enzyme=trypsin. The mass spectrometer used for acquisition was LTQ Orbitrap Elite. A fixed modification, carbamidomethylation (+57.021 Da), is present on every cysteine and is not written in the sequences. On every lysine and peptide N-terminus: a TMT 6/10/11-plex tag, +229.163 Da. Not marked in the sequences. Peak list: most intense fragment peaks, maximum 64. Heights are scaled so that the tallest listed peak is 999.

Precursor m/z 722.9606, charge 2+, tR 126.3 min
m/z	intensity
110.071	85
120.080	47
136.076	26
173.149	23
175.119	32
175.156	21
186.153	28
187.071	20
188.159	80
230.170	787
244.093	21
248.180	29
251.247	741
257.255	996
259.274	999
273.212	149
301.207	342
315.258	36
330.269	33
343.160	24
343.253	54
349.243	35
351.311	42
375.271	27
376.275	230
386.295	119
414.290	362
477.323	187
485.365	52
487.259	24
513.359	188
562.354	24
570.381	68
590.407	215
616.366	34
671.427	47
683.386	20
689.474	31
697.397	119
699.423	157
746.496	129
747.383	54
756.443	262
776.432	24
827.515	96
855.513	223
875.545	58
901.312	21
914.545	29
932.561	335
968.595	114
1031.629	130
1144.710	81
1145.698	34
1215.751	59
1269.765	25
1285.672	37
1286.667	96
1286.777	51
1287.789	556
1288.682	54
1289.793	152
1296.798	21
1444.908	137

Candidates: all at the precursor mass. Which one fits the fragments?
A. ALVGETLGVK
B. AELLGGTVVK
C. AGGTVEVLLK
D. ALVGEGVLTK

Answer: D (ALVGEGVLTK). b and y ions that find a matching peak: 11 for A, 3 for B, 3 for C and 17 for D.

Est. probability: 0.99
Matched peaks: whole tag 230.170; internal GEG 244.093; a1 273.212; b1 301.207; internal VGEG 343.160; y1 376.275; a2 386.295; b2 414.290; y2 477.323; a3 485.365; b3 513.359; b4 570.381; y3 590.407; a5 671.427; y4 689.474; b5 699.423; y5 746.496; b6 756.443; a7 827.515; b7 855.513; y6 875.545; y7-H2O 914.545; y7 932.561; b8 968.595; y8 1031.629; y9 1144.710; p 1444.908